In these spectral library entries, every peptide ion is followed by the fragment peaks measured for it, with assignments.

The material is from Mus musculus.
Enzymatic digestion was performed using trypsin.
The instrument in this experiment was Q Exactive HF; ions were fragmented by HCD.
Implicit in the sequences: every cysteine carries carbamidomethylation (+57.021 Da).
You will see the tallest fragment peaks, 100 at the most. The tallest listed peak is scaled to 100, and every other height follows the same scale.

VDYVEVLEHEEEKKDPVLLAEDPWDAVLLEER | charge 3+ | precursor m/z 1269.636
126.054: 3.5%
129.102: 7.3%
136.075: 20.2% Y immonium
136.398: 4.0%
136.510: 2.3%
138.055: 7.5%
168.065: 4.5%
169.133: 8.3% PV-CO internal
175.119: 12.5% y1
177.033: 1.8%
185.948: 2.1%
186.075: 2.5%
197.128: 10.8% PV internal
204.086: 9.0%
229.117: 4.5% VE internal
274.092: 7.4%
296.808: 2.1%
304.160: 12.2% y2
304.979: 4.5%
310.211: 11.3% PVL internal
312.154: 3.5% DPV internal
366.137: 3.5%
378.166: 24.6% b3
423.297: 2.4% PVLL internal
430.496: 2.0%
433.204: 4.6% y3
449.238: 3.5% a4
477.232: 8.2% b4
507.207: 9.5% DYVE internal
538.320: 2.3%
546.287: 4.8% y4
578.283: 2.9% a5
606.274: 25.3% b5
659.368: 12.5% y5
705.349: 10.2% b6
719.354: 2.5%
738.393: 2.8%
758.445: 2.6% y6
818.433: 2.8% b7
829.474: 27.9% y7
896.403: 3.6%
912.933: 4.6% b15-H2O(2+)
921.929: 4.6% b15(2+)
944.499: 4.4% y8
983.028: 2.4% y17(2+)
989.415: 2.7%
1005.995: 2.4%
1020.493: 3.0%
1025.445: 3.1%
1068.524: 3.0%
1076.529: 4.8% b18(2+)
1077.030: 6.9% b18(2+) iso1
1084.528: 3.4% b9
1130.574: 7.8% y9
1133.074: 3.2% b19(2+)
1133.579: 12.7%
1168.601: 8.3% b20(2+)
1213.570: 2.8% b10
1227.631: 100.0% y10
1234.133: 2.9%
1290.630: 9.8% b22(2+)
1334.673: 3.0%
1342.651: 26.0% y11
1431.211: 3.1%
1471.693: 25.1% y12
1542.744: 29.8% y13
1599.727: 3.8% b13
1600.760: 3.0%
1655.821: 21.4% y14
1657.795: 4.5%
1727.830: 3.7% b14
1768.899: 9.6% y15
1842.861: 9.0% b15
1965.003: 11.4% y17
2080.014: 3.7%
Conf.: very strong

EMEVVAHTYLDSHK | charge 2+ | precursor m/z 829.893
120.080: 15.5%
129.102: 45.7% y1-H2O
130.086: 23.3% y1-NH3
136.076: 18.6% Y immonium
143.118: 6.3%
147.113: 43.7% y1
156.077: 15.3%
159.077: 5.5%
167.082: 29.6%
175.118: 47.9%
183.113: 7.9%
185.092: 40.7%
197.127: 5.5%
199.180: 15.2%
200.140: 6.7%
201.123: 21.6% EV-CO internal
209.103: 8.6% AH internal
215.085: 19.7%
215.140: 14.6%
222.266: 14.5%
225.097: 35.8% SH internal
227.176: 7.3%
228.134: 6.6%
229.117: 32.6% EV internal
233.095: 57.2% a2
243.080: 43.2% b2-H2O
243.105: 6.2%
246.143: 8.6%
261.090: 55.2% b2
266.162: 15.1% y2-H2O
272.171: 24.1%
284.170: 28.7% y2
286.140: 19.6%
303.202: 7.0%
327.129: 13.1%
344.127: 5.9%
359.265: 5.5%
360.156: 8.7% MEV internal
371.201: 46.0% y3
372.122: 73.8% b3-H2O
390.132: 100.0% b3
432.245: 5.9%
440.217: 8.9%
443.197: 6.6%
457.229: 5.6%
458.224: 14.7%
461.205: 15.8% a4
471.186: 26.4% b4-H2O
486.228: 20.0% y4
489.202: 41.2% b4
490.199: 5.4%
511.248: 7.8%
536.269: 6.7% y9(2+)
568.287: 13.5%
571.299: 7.9%
585.800: 6.5% y10(2+)
586.289: 14.9%
588.272: 14.1% b5
599.313: 16.1% y5
630.283: 7.8%
635.329: 5.7% y11(2+)
659.297: 7.8% b6
680.293: 5.4%
701.333: 9.0%
717.325: 6.3%
735.334: 6.1%
744.365: 7.5% y6-H2O
750.377: 5.4%
762.375: 33.2% y6
788.354: 7.7%
797.367: 5.5%
811.886: 5.6%
812.383: 18.3%
820.889: 22.8% prec-H2O(2+)
845.409: 9.0% y7-H2O
852.399: 13.0%
854.388: 6.8%
863.425: 41.4% y7
879.400: 6.7% b8-H2O
897.415: 7.1% b8
982.464: 17.5% y8-H2O
983.484: 5.6%
1000.485: 56.5% y8
1024.427: 6.3%
1042.478: 8.0% b9-H2O
1053.510: 20.2% y9-H2O
1071.517: 80.1% y9
1079.566: 6.0%
1152.573: 7.7% y10-H2O
1170.595: 49.3% y10
1200.611: 14.3%
1269.653: 18.1% y11
1270.618: 14.4%
1271.588: 5.9%
1288.583: 8.7% b11
1357.624: 5.9% b12-H2O
1358.614: 6.0%
1375.602: 6.1% b12
1398.702: 7.2% y12
1409.598: 20.6%
Conf.: very strong

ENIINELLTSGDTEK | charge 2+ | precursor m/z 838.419
120.081: 17.2%
129.066: 2.2%
129.102: 12.7% y1-H2O
130.066: 2.8%
130.087: 3.6% y1-NH3
136.075: 40.8%
147.113: 4.8% y1
159.091: 16.3%
172.060: 4.2%
175.118: 18.9%
181.060: 3.1%
183.113: 2.4%
185.165: 3.0%
189.087: 2.6% TS internal
191.417: 2.3%
197.127: 9.9% LT-H2O internal
199.071: 10.3% DT-H2O internal
199.179: 3.3%
200.139: 8.8% NI-CO internal
201.086: 3.4%
201.122: 5.0%
213.086: 5.2%
215.138: 11.8% LT internal
216.098: 8.6% a2
217.082: 3.8% DT internal
225.123: 3.7% EL-H2O internal
226.081: 32.5% b2-H2O
227.066: 5.2% b2-NH3
228.133: 17.1% NI internal
229.118: 3.6%
230.076: 3.0%
243.134: 9.4% EL internal
244.092: 100.0% b2
244.165: 4.7%
245.127: 2.2%
249.124: 2.3%
258.108: 2.2%
258.142: 3.0% y2-H2O
265.116: 3.1%
299.101: 3.0%
302.153: 4.1%
304.975: 7.3%
311.169: 25.3%
312.156: 2.2%
328.182: 2.3%
329.183: 2.8% a3
339.166: 17.5% b3-H2O
341.217: 10.7% NII internal
342.131: 2.3%
354.164: 5.0%
357.176: 52.0% b3
377.201: 11.0% y3
425.241: 3.3%
441.194: 2.2%
444.087: 2.3%
452.245: 4.0% b4-H2O
453.229: 2.4% b4-NH3
470.257: 11.3% b4
474.218: 2.7% y4-H2O
492.224: 3.5% y4
502.222: 2.3%
549.250: 13.2% y5
636.280: 24.2% y6
637.292: 3.8%
695.329: 4.5% b6-H2O
696.318: 2.7% b6-NH3
716.374: 4.4%
719.315: 2.7% y7-H2O
737.328: 35.9% y7
762.407: 2.3%
783.077: 2.5%
794.373: 4.5%
814.399: 4.7%
832.392: 2.8% y8-H2O
848.408: 8.6%
850.408: 31.6% y8
851.423: 3.8%
878.405: 3.7%
963.493: 20.3% y9
993.185: 2.4%
995.474: 13.6%
996.490: 3.4%
1029.578: 2.8%
1092.532: 14.8% y10
1093.554: 2.9%
1094.457: 3.2%
1158.558: 4.4%
1189.550: 3.5% y11-NH3
1206.579: 38.3% y11
1319.673: 20.4% y12
1320.656: 5.0%
Conf.: very strong